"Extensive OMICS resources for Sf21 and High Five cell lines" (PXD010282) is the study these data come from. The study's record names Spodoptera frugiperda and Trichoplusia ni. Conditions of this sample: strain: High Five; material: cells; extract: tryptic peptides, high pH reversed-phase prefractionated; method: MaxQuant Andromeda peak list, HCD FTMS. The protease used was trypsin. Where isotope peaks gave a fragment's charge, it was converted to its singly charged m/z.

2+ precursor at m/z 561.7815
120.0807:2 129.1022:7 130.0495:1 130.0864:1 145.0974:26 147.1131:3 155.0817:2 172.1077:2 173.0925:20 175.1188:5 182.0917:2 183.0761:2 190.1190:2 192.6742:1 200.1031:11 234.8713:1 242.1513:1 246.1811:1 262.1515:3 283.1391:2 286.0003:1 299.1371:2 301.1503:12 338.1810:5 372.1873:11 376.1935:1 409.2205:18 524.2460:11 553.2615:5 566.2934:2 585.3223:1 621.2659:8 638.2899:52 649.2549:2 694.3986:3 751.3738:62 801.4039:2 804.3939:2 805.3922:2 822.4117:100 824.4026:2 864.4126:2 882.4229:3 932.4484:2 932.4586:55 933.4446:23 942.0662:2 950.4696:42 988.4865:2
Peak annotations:
- imm(F), 120.0807
- a2, 145.0974
- b2-H2O, 155.0817
- internal AQ-CO, 172.1077
- b2, 173.0925
- y1, 175.1188
- internal AQ, 200.1031
- y2, 262.1515
- b3-H2O, 283.1391
- b3, 301.1503
- b4, 372.1873
- y6^2, 376.1935
- y3, 409.2205
- y4, 524.2460
- precursor-NH3^2, 553.2615
- y5-NH3, 621.2659
- y5, 638.2899
- y6, 751.3738
- y7-H2O, 804.3939
- y7-NH3, 805.3922
- y7, 822.4117
- y8-H2O, 932.4586
- y8-NH3, 933.4446
- y8, 950.4696
First choice: TAQAINDFSR, probability 0.99
Formula: C47H75N15O17
Bond coverage: 8 of 9
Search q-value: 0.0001